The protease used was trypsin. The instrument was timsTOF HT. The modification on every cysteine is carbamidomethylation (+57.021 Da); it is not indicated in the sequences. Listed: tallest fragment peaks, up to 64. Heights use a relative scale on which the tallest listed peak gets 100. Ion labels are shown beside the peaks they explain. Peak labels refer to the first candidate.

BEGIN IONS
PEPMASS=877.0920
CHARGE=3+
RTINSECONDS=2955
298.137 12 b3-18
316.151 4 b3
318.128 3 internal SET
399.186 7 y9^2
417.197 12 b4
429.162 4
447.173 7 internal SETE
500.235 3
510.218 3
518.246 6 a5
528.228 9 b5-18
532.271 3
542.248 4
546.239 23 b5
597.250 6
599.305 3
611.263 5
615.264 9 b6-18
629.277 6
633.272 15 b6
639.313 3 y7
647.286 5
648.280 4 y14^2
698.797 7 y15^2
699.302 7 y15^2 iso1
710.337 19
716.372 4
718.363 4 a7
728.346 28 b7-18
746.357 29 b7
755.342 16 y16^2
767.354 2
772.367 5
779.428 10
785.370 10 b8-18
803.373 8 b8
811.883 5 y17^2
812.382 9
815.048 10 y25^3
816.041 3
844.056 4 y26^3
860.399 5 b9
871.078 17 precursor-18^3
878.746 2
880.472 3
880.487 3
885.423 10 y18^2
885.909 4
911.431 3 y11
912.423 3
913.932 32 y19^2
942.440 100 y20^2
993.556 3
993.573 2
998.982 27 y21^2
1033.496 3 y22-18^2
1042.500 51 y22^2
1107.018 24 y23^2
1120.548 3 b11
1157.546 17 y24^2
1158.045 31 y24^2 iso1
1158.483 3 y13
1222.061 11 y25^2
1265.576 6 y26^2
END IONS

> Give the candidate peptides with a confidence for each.
VSETESIGGFILTHSCGGGTGSGFGSK
Match confidence: 0.90